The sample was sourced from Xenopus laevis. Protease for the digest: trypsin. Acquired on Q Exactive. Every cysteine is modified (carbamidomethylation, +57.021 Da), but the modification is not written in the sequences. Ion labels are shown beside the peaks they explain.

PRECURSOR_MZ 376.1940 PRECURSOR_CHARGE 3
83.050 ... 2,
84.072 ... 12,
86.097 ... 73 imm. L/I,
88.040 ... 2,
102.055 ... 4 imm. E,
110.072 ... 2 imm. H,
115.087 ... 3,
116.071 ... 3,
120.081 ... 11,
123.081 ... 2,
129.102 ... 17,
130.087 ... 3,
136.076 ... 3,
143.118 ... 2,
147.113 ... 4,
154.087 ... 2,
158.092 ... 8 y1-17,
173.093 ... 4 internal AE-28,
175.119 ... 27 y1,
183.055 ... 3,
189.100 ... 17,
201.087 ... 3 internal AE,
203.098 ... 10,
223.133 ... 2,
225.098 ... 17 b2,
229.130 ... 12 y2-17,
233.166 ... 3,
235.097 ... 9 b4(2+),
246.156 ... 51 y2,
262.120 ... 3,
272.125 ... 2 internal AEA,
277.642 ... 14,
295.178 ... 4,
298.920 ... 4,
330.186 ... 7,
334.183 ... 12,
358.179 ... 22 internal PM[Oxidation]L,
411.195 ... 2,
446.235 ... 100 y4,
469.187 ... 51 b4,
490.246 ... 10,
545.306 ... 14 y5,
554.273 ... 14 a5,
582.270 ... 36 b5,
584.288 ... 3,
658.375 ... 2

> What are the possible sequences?
SHPM[Oxidation]LVAEAR
How sure: 0.95

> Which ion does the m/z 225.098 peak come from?
At m/z 225.098: b2, corresponding to the first 2 residues (SH), charge 1+.

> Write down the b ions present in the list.
b2, b4 and b5.